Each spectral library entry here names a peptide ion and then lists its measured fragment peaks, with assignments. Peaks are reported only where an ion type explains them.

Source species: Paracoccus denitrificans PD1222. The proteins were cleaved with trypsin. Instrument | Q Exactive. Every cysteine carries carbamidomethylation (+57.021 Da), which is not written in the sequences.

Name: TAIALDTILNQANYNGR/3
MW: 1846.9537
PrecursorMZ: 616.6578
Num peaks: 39
136.076 190 imm(Y)
145.097 780 a2
155.081 72 b2-H2O
157.134 338 AI-CO internal
173.093 813 b2
175.119 197 y1
185.128 317 AI internal
186.088 85 AN internal
187.144 89 TI-CO internal
197.129 157 TI-H2O internal
215.139 249 TI internal
217.082 79 DT internal
228.134 231 LN internal
229.118 75 LD internal
232.140 147 y2
243.109 182 NQ internal
268.165 60 b3-H2O
286.176 419 b3
312.156 281 LDT-H2O internal
330.166 212 LDT internal
339.203 132 b4-H2O
346.184 324 y3
357.214 241 b4
401.205 126 ALDT internal
469.274 54 ILNQ internal
470.302 68 b5
509.248 405 y4
623.290 999 y5
668.360 294 b7-H2O
677.306 74 y6-NH3
686.374 251 b7
694.326 954 y6
781.450 208 b8-H2O
805.356 76 y7-NH3
822.385 274 y7
919.396 273 y8-NH3
936.430 704 y8
1032.484 206 y9-NH3
1049.515 421 y9
Estimated confidence: firm

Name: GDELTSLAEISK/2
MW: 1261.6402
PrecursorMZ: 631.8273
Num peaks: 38
102.056 464 imm(E)
129.103 157 y1-H2O
130.087 72 y1-NH3
145.061 225 a2
147.113 142 y1
173.056 999 b2
185.129 42 LA internal
187.145 41 LT-CO internal
197.128 97 LT-H2O internal
201.088 74 AE internal
201.124 93 SL internal
215.140 165 LT internal
216.135 57 y2-H2O
225.124 44 EL-H2O internal
234.145 350 y2
243.134 144 EL internal
245.076 95 DE internal
274.103 121 a3
284.088 102 b3-H2O
302.098 889 b3
314.172 94 LAE internal
347.229 228 y3
358.161 37 DEL internal
373.210 42 TSLA internal
387.188 71 a4
397.171 48 b4-H2O
401.204 107 SLAE internal
415.183 62 b4
476.274 146 y4
498.220 37 b5-H2O
516.231 55 b5
547.309 296 y5
622.821 49 p-H2O^2+
660.393 187 y6
747.426 515 y7
830.458 47 y8-H2O
848.473 829 y8
961.558 173 y9
Estimated confidence: firm

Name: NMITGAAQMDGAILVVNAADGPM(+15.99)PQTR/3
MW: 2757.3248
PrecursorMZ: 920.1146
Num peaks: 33
214.120 147 VN internal
218.096 332 a2
242.149 143 GAI internal
246.091 646 b2
276.165 166 y2
285.156 110 VNA internal
313.188 92 VVN internal
359.175 511 b3
372.152 50 NAAD internal
460.224 202 b4
484.253 108 y4-NH3
501.279 999 y4
571.255 103 b6-NH3
588.280 130 b6
659.315 125 b7
681.365 110 y6-CH4SO
738.388 387 y7-CH4SO
745.363 225 y6
802.388 734 y7
853.415 223 y8-CH4SO
917.416 437 y8
924.457 239 y9-CH4SO
988.450 344 y9
995.493 117 y10-CH4SO
1059.489 174 y10
1109.541 192 y11-CH4SO
1161.505 329 b12
1173.536 304 y11
1272.599 229 y12
1274.597 305 b13
1307.667 89 y13-CH4SO
1371.665 129 y13
1387.678 94 b14
Estimated confidence: firm

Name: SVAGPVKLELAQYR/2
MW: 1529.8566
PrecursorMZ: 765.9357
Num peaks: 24
155.081 90 GP internal
159.113 684 a2
169.097 324 b2-H2O
175.119 319 y1
187.108 754 b2
226.119 267 AGP internal
240.135 121 b3-H2O
254.151 105 GPV internal
258.146 100 b3
315.167 91 b4
325.188 123 VAGP internal
325.224 99 PVK internal
493.279 96 b6-H2O
608.857 150 y10^2+
637.368 441 y11^2+
650.363 344 y5
672.889 775 y12^2+
779.404 725 y6
892.494 999 y7
1020.585 704 y8
1119.659 115 y9
1216.708 406 y10
1273.728 278 y11
1344.755 400 y12
Estimated confidence: firm